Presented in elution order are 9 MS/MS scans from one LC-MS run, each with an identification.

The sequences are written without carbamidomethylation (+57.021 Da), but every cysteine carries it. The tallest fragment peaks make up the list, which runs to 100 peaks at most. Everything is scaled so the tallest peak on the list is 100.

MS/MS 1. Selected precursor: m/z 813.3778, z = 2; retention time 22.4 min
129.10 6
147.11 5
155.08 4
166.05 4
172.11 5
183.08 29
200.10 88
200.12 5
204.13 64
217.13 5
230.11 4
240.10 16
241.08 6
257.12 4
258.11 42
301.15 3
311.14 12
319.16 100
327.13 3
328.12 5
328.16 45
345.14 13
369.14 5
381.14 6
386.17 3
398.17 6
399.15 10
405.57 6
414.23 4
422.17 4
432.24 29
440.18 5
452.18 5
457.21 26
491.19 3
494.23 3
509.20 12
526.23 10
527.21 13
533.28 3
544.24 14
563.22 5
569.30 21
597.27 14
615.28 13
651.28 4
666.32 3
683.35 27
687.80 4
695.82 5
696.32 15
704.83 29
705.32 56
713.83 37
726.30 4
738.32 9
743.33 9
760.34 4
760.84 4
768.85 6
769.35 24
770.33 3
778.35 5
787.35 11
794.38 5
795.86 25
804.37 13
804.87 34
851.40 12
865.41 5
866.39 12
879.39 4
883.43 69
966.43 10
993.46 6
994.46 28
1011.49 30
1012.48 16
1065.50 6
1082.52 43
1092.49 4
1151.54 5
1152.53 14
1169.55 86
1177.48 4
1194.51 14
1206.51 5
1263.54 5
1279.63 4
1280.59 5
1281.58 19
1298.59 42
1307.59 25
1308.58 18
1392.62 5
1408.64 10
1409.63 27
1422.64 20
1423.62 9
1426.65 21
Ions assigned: y1 147.11; y2 204.13; y3 319.16; y4 432.24; y5 569.30; y6 683.35; y8 883.43; y9 1011.49; y10 1082.52; y11 1169.55; y12 1298.59; y13 1426.65; y13^2 713.83; b2 200.10; b3 328.16; b4 457.21; b5 544.24; b6 615.28; b7 743.33; b11 1194.51; b12 1307.59; b13 1422.64; y1-18 129.10; y3-18 301.15; y4-18 414.23; y6-17 666.32; y7-18 794.38; y8-18 865.41; y8-17 866.39; y9-18 993.46; y9-17 994.46; y10-17 1065.50; y11-18 1151.54; y11-17 1152.53; y12-18 1280.59; y12-17 1281.58; y13-18 1408.64; y13-17 1409.63; y13-18^2 704.83; y13-17^2 705.32; y14-18^2 768.85; y14-17^2 769.35; b2-17 183.08; b3-17 311.14; b4-17 440.18; b5-18 526.23; b5-17 527.21; b6-18 597.27; b7-17 726.30; b11-17 1177.48; a2 172.11; precursor-18^2 804.37; precursor-17^2 804.87; internal QE-28 230.11; internal QE-18 240.10; internal QQ 257.12; internal QE 258.11; internal QES-18 327.13; internal QES 345.14; internal QQE 386.17; internal ENHL 494.23
Sequence: AQQESAQAENHLN(deam)GK (prob. 99%)

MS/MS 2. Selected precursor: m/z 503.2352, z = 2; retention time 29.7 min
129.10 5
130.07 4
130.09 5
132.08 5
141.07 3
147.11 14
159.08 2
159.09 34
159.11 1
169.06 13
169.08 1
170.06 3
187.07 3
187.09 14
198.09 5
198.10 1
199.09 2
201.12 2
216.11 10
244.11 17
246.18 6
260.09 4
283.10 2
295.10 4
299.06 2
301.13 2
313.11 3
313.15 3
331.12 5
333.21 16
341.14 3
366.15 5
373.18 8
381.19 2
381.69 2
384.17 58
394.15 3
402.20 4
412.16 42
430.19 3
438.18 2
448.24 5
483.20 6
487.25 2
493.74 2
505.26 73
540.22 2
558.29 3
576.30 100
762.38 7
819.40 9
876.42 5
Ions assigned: y1 147.11; y2 246.18; y3 333.21; y4 448.24; y5 505.26; y6 576.30; y7 762.38; y7^2 381.69; y8 819.40; y9 876.42; b2 187.07; y1-18 129.10; y1-17 130.09; y5-18 487.25; y6-18 558.29; y7-17^2 373.18; b2-18 169.06; b4-18 412.16; b5-18 483.20; b6-18 540.22; a2 159.08; internal GW-28 216.11; internal GW 244.11; internal GDS 260.09; internal GGW 301.13; internal AGDS 331.12; immonium W 159.09
Sequence: Q(deam)GGWAGDSVK (prob. 99%)

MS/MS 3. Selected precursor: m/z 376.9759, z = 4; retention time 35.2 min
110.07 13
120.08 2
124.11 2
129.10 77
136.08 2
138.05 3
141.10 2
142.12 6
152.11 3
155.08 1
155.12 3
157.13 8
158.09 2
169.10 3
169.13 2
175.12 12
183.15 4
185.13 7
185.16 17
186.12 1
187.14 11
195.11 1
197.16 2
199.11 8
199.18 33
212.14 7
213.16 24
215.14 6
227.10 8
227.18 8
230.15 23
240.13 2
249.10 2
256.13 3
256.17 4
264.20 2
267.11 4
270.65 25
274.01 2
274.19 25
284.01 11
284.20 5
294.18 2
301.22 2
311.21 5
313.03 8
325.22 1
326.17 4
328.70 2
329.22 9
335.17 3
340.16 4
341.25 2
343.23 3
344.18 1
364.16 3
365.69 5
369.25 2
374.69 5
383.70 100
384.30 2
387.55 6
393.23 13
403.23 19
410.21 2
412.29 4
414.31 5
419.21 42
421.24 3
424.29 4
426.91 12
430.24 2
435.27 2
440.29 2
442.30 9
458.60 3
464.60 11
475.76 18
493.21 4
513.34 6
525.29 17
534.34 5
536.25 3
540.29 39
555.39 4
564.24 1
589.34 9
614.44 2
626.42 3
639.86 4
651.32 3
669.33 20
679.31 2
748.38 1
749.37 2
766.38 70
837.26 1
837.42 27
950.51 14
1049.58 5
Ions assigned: y1 175.12; y2 274.19; y3 403.23; y4 540.29; y4^2 270.65; y5 669.33; y5^2 335.17; y6 766.38; y6^2 383.70; y6^3 256.13; y7 837.42; y7^2 419.21; y8 950.51; y8^2 475.76; y9 1049.58; y9^2 525.29; y10^2 589.34; y10^3 393.23; y11^2 639.86; y11^3 426.91; y12^3 464.60; b2 227.18; b5 555.39; y1-17 158.09; y5-18 651.32; y5-18^2 326.17; y6-18 748.38; y6-18^2 374.69; y7-18^2 410.21; a2 199.18; internal AP-28 141.10; internal LA-28 157.13; internal AP 169.10; internal LA 185.13; internal VL-28 185.16; internal LT-28 187.14; internal PE-28 199.11; internal TK-18 212.14; internal VL 213.16; internal LT 215.14; internal PE 227.10; internal TK 230.15; internal EH-18 249.10; internal EH 267.11; internal VLA 284.20; internal TKV-18 311.21; internal LTK-18 325.22; internal TKV 329.22; internal KVL 341.25; internal LTK 343.23; internal PEH 364.16; internal KVLA 412.29; internal LTKV 442.30; internal PEHE 493.21; immonium H 110.07
Sequence: LLTKVLAPEHEVR (prob. 99%)

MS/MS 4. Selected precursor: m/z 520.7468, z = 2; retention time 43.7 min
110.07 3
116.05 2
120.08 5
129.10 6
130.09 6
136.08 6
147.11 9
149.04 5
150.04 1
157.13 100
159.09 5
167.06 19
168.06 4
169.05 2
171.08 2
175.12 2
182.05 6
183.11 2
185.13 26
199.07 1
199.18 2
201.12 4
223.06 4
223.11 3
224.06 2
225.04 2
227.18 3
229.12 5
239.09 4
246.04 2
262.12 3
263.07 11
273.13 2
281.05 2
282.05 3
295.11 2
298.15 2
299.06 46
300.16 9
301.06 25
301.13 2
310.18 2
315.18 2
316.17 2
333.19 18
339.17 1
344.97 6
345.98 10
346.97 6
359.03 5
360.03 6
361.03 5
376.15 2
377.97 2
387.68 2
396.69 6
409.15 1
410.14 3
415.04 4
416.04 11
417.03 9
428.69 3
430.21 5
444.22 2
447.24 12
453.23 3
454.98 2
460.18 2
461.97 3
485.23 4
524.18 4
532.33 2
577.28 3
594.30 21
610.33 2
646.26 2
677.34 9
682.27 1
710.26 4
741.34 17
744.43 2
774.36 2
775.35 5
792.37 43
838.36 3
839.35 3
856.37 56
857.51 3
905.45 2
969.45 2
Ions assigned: y1 147.11; y2 333.19; y3 447.24; y4 594.30; y5 741.34; y6 856.37; y6^2 428.69; y7 969.45; y7^2 485.23; b2 185.13; b3 300.16; y1-18 129.10; y1-17 130.09; y2-18 315.18; y2-17 316.17; y3-17 430.21; y4-17 577.28; y5-64 677.34; y6-64 792.37; y6-17 839.35; y6-64^2 396.69; y7-64 905.45; y7-64^2 453.23; a2 157.13; internal LD-28 201.12; internal LD 229.12; internal FN 262.12; internal DM(ox) 263.07; internal NW-28 273.13; internal M(ox)F 295.11; internal NW 301.13; internal LDM(ox) 376.15; internal M(ox)FN 409.15; internal DM(ox)F 410.14; internal DM(ox)FN 524.18; immonium F 120.08; immonium W 159.09
Sequence: ALDM(ox)FNWK (prob. 99%)

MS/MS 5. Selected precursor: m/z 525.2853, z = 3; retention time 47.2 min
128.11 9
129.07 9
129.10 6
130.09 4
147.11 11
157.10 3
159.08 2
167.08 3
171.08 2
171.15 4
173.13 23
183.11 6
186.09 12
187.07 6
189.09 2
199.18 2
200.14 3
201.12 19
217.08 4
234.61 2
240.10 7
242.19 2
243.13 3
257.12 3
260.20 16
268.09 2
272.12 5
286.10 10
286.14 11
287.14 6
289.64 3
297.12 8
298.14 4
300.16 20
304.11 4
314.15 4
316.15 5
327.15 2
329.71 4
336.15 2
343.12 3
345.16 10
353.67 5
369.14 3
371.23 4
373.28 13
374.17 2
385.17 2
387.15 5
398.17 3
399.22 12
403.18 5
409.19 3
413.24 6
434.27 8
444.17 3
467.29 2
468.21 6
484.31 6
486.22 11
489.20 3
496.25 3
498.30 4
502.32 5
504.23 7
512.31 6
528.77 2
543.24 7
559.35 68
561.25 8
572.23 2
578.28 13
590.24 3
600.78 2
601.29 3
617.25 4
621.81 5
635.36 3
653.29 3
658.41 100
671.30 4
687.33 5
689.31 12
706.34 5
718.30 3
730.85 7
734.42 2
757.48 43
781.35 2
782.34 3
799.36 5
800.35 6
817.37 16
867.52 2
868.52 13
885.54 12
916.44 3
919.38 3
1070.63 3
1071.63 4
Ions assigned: y1 147.11; y2 260.20; y3 373.28; y4 502.32; y5 559.35; y6 658.41; y6^2 329.71; y7 757.48; y8 885.54; y10 1070.63; b2 201.12; b3 316.15; b4 403.18; b5 504.23; b6 561.25; b7 689.31; b8 817.37; b9 916.44; y1-18 129.10; y1-17 130.09; y2-18 242.19; y4-18 484.31; y8-18 867.52; y8-17 868.52; y8-18^2 434.27; y9-18^2 498.30; b2-18 183.11; b3-18 298.14; b4-18 385.17; b5-18 486.22; b6-18 543.24; b7-18 671.30; b8-18 799.36; b8-17 800.35; a2 173.13; internal VG 157.10; internal TG 159.08; internal ST-18 171.08; internal GQ 186.09; internal GE 187.07; internal ST 189.09; internal TD 217.08; internal EL 243.13; internal QQ 257.12; internal TDS-18 286.10; internal VGE 286.14; internal TGQ 287.14; internal GEL 300.16; internal TDS 304.11; internal GQQ 314.15; internal STGQ 374.17; internal VGEL 399.22; y10 iso1 1071.63
Sequence: VTDSTGQQVVGELLK (prob. 99%)

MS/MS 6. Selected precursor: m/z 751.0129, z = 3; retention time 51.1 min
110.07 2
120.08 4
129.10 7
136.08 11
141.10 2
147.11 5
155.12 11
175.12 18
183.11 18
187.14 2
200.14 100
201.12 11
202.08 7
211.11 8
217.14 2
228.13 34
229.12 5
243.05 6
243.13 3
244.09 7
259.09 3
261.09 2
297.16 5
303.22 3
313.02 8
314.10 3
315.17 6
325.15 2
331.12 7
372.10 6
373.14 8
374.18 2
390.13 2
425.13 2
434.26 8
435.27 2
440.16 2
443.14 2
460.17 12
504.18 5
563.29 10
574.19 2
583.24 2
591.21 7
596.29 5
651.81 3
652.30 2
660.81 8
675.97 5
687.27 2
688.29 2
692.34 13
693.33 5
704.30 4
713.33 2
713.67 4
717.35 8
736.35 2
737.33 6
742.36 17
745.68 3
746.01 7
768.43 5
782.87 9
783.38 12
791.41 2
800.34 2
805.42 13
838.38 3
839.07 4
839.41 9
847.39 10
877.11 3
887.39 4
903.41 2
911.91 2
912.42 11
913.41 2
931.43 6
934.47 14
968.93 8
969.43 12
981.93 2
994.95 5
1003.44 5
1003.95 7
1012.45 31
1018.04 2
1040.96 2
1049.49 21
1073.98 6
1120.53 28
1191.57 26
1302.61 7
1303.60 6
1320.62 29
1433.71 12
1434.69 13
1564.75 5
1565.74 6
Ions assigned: y1 175.12; y2 303.22; y3 434.26; y4 563.29; y5 692.34; y6 805.42; y7 934.47; y8 1049.49; y9 1120.53; y10 1191.57; y10^2 596.29; y11 1320.62; y11^2 660.81; y12 1433.71; y12^2 717.35; y13 1564.75; y13^2 782.87; y14^2 847.39; y15^2 911.91; y16^2 968.93; y17^2 1012.45; b2 228.13; b3 315.17; b8 931.43; y11-18 1302.61; y11-17 1303.60; y11-18^2 651.81; y11-17^2 652.30; y14-18^2 838.38; y15-17^2 903.41; y17-18^2 1003.44; y17-17^2 1003.95; b2-17 211.11; b3-18 297.16; b7-18 800.34; b8-18 913.41; a2 200.14; internal LS-18 183.11; internal LS 201.12; internal SN 202.08; internal IQ(deam) 243.13; internal NE 244.09; internal EE 259.09; internal EM 261.09; internal SNE 331.12; internal NEE 373.14; internal EMI 374.18; internal EEM 390.13; internal SNEE 460.17; internal NEEM 504.18; y13^2 iso1 783.38; y16^2 iso1 969.43; y13 iso1 1565.74
Sequence: NLSNEEMIQ(deam)AADELEEMKR (prob. 99%)

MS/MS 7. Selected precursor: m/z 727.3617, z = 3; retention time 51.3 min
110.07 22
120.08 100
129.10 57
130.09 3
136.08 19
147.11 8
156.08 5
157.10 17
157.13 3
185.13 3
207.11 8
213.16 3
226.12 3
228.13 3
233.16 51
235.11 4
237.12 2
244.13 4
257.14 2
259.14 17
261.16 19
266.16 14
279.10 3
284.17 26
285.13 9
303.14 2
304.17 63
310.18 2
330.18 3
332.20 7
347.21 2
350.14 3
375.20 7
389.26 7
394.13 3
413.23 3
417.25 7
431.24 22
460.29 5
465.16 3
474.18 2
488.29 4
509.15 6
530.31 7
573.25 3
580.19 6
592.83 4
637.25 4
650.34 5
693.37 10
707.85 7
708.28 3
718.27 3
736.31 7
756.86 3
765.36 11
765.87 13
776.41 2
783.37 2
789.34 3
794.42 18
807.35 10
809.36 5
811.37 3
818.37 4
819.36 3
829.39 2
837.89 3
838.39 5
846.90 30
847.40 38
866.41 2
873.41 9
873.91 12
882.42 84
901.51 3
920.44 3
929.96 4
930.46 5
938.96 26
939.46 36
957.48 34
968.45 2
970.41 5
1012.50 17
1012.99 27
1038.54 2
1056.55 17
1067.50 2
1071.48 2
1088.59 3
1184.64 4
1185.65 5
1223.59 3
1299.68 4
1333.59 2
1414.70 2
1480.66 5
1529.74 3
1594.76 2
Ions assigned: y1 147.11; y2 284.17; y3 431.24; y4 530.31; y5 693.37; y6 794.42; y7 957.48; y8 1056.55; y9 1184.64; y9^2 592.83; y10 1299.68; y10^2 650.34; y11 1414.70; y11^2 707.85; y12 1529.74; y12^2 765.36; y13^2 846.90; y14^2 882.42; y15^2 938.96; y16^2 1012.50; b2 157.10; b3 304.17; b4 417.25; b5 488.29; b11 1223.59; y1-17 130.09; y2-18 266.16; y3-18 413.23; y6-18 776.41; y8-18 1038.54; y12-17^2 756.86; y13-18^2 837.89; y13-17^2 838.39; y14-18^2 873.41; y14-17^2 873.91; y15-18^2 929.96; a2 129.10; a4 389.26; a5 460.29; internal IA-28 157.13; internal IA 185.13; internal AY-28 207.11; internal FI-28 233.16; internal AY 235.11; internal DK 244.13; internal FH-28 257.14; internal FI 261.16; internal YD 279.10; internal FH 285.13; internal FIA 332.20; internal AYD 350.14; internal YDD 394.13; internal AYDD 465.16; internal DDDK 474.18; internal YDDD 509.15; immonium H 110.07; immonium F 120.08; immonium Y 136.08; y12^2 iso1 765.87; y13^2 iso1 847.40; y15-18^2 iso1 930.46; y15^2 iso1 939.46; y16^2 iso1 1012.99; y9 iso1 1185.65
Sequence: GVFIAYDDDKVYTYVFHK (prob. 99%)

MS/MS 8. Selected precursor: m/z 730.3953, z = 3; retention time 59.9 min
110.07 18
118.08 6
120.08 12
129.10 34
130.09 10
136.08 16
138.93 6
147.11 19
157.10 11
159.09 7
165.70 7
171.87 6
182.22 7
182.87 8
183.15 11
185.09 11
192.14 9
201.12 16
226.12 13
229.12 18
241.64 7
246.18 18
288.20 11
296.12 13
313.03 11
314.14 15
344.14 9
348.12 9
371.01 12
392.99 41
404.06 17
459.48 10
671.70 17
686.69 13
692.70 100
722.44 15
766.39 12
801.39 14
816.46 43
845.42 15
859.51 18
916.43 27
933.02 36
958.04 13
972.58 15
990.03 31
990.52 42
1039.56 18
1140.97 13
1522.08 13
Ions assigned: y1 147.11; y2 246.18; y6 722.44; y7 859.51; y8 972.58; y14^2 816.46; y17^2 990.03; y18^3 692.70; y1-18 129.10; y1-17 130.09; a2 183.15; internal PSE-18 296.12; internal PSE 314.14; internal SEM 348.12; immonium H 110.07; immonium Y 136.08
Sequence: IPSEMATNLM(ox)ILHSYILVK (prob. 85%); alternatively something unlisted (prob. 15%)

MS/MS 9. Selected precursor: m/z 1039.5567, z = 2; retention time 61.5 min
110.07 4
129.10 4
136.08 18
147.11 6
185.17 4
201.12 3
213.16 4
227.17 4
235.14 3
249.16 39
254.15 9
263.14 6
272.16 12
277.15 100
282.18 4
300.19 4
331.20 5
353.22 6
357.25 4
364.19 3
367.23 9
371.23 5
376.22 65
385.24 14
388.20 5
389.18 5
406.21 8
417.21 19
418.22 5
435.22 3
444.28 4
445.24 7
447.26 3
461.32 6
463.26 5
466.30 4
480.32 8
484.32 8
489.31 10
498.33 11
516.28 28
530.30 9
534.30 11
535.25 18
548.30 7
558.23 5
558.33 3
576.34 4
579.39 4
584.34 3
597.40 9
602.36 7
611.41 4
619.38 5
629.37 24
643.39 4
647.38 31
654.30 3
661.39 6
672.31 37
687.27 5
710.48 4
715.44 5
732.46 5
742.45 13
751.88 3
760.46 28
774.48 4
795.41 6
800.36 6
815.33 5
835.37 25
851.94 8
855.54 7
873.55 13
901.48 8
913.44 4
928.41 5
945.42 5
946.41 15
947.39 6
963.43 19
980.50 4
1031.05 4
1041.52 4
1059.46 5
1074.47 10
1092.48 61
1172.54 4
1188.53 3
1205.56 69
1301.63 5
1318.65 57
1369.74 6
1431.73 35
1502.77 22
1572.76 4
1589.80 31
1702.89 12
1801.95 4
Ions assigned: y1 147.11; y3 406.21; y4 535.25; y5 672.31; y6 835.37; y7 963.43; y8 1092.48; y9 1205.56; y10 1318.65; y11 1431.73; y12 1502.77; y12^2 751.88; y13 1589.80; y13^2 795.41; y14 1702.89; y14^2 851.94; y15 1801.95; y15^2 901.48; b2 277.15; b3 376.22; b4 489.31; b5 576.34; b6 647.38; b7 760.46; b8 873.55; y1-18 129.10; y3-18 388.20; y3-17 389.18; y5-18 654.30; y7-18 945.42; y7-17 946.41; y8-18 1074.47; y9-17 1188.53; y10-17 1301.63; y13-17 1572.76; b5-18 558.33; b6-18 629.37; b7-18 742.45; b8-18 855.54; a2 249.16; a6 619.38; a7 732.46; precursor-17^2 1031.05; internal VL-28 185.17; internal LS 201.12; internal VL 213.16; internal LL 227.17; internal YV-28 235.14; internal LSA-18 254.15; internal YV 263.14; internal LSA 272.16; internal VLS-18 282.18; internal VLS 300.19; internal VLSA 371.23; internal LSAL 385.24; internal YVLS 463.26; internal EQYH 558.23; immonium H 110.07; immonium Y 136.08
Sequence: LYVLSALLIEQYHEQMK (prob. 99%)

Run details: Organism: Homo sapiens. Proteolysis was carried out with trypsin. Fragment ions were generated by HCD.